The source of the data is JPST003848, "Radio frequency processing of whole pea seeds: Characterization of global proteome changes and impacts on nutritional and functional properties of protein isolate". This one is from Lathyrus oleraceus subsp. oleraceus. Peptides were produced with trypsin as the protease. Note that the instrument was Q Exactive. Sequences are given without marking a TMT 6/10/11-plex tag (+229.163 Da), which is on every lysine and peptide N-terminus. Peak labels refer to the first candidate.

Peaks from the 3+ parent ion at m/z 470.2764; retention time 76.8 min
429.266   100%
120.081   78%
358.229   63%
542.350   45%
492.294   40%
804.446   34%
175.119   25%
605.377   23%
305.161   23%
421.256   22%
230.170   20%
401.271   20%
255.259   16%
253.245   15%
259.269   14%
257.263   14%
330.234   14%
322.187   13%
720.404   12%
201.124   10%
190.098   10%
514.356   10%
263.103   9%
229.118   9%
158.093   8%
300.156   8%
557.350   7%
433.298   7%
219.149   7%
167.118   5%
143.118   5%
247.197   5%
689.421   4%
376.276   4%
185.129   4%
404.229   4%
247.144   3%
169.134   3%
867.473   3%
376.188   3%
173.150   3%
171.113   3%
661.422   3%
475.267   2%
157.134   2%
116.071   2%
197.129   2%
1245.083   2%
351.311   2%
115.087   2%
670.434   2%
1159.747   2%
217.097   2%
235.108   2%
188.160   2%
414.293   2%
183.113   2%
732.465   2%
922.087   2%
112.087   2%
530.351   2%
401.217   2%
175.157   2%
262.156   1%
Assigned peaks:
m/z 175.119: y1 +R
m/z 322.187: y2 +F
m/z 421.256: y3 +V
m/z 492.294: y4 +A
m/z 605.377: y5 +L
m/z 720.404: y6 +D
m/z 867.473: y7 +F
m/z 358.229: b1 +Q
m/z 429.266: b2 +A
m/z 542.350: b3 +L
m/z 689.421: b4 +F
m/z 804.446: b5 +D
m/z 158.093: y1-NH3
m/z 305.161: y2-NH3
m/z 404.229: y3-NH3
m/z 475.267: y4-NH3
m/z 330.234: a1
m/z 401.271: a2
m/z 514.356: a3
m/z 661.422: a4
m/z 143.118: internal-AV-CO
m/z 157.134: internal-AL-CO
m/z 171.113: internal-AV
m/z 185.129: internal-AL
m/z 201.124: internal-DL-CO
m/z 219.149: internal-VF-CO
m/z 229.118: internal-DL
m/z 235.108: internal-FD-CO
m/z 247.144: internal-VF
m/z 263.103: internal-FD
m/z 300.156: internal-DLA
m/z 376.188: internal-LFD
m/z 112.087: R-NH3 immonium
m/z 120.081: F immonium
m/z 230.170: cleaved tag
Match: QALFDLAVFR
Confidence: confident, 99%
PTMs: only the fixed ones
Calculated monoisotopic mass: 1407.8077 Da
Precursor mass error: -0.3 ppm
Backbone bonds with an ion: 9 of 9
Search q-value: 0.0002
Precursor neutral mass: 1407.807 Da
Stretches of unproven order: none